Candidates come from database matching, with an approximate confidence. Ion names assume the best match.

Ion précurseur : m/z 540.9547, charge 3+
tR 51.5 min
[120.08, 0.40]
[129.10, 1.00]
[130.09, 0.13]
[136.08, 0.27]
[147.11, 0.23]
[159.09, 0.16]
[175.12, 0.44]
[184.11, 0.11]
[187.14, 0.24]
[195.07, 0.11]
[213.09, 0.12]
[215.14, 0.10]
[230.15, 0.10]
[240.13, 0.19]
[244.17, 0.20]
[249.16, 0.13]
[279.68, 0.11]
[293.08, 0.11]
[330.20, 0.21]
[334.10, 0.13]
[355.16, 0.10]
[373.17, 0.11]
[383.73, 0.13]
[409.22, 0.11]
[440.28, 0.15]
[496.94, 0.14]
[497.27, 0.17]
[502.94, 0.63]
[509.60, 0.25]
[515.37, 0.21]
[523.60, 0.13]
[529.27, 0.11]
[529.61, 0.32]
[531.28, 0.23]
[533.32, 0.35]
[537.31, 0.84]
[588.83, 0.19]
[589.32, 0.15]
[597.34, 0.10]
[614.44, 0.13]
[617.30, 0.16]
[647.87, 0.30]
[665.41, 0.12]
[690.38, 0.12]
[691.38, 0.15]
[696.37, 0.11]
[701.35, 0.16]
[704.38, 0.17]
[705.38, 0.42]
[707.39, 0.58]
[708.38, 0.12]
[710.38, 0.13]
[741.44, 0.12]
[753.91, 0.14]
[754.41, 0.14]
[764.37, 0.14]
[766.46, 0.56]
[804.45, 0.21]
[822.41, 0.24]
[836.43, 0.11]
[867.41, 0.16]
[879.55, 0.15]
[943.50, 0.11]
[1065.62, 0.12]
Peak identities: y1-18 129.10; y1-17 130.09; y1 147.11; immonium W 159.09; a2 184.11; b2-17 195.07; y6^2 383.73; y7^2 440.28; y12^3 502.94; int. TQWI 529.27; y8^2 533.32; y4 537.31; y9-17^2 588.83; y9^2 597.34; y10^2 647.87; y5 665.41; y11-18^2 696.37; y11^2 705.38; y12^2 753.91; y12^2 M+1 754.41; y6 766.46; y8 1065.62
Top candidate: NPDTQWITKPVH(cam)K (confidence 70%)

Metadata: Material from Homo sapiens was analysed. The peptides come from proteins digested with trypsin. Acquired on Q Exactive HF with HCD.